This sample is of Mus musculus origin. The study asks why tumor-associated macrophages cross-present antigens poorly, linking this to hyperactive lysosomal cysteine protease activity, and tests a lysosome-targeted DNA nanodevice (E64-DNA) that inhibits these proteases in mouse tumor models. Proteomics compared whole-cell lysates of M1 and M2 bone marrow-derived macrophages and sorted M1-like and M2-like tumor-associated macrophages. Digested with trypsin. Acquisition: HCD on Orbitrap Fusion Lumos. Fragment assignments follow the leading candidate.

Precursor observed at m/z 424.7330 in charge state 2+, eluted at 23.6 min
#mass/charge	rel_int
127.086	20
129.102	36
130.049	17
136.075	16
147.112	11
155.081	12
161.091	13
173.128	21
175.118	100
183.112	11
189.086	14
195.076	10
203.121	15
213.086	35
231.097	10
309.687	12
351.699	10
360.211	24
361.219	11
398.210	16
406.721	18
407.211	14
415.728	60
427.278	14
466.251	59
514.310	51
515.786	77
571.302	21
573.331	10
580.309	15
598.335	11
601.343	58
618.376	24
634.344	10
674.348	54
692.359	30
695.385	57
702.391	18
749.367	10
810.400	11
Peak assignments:
| m/z | ion |
|---|---|
| 175.118 | y(1) |
| 618.376 | y(5) |
| 309.687 | y(5)++ |
| 360.211 | y(6)++ |
| 130.049 | b(1) |
| 231.097 | b(2) |
| 674.348 | b(6) |
| 427.278 | y(3)-NH3 |
| 514.310 | y(4)-NH3 |
| 601.343 | y(5)-NH3 |
| 702.391 | y(6)-NH3 |
| 351.699 | y(6)-NH3++ |
| 213.086 | b(2)-H2O |
| 415.728 | precursor-H2O++ |
| 161.091 | internal-TS-CO |
| 189.086 | internal-TS |
Best hit: (+42.01)-STSSLRR
Assignment confidence: 85%
Theoretical neutral mass: 847.4512 Da | Mass error: +0.3 ppm | Cleavages seen: 3 of 6 | Taxon: Mus musculus | Precursor neutral mass: 847.451 Da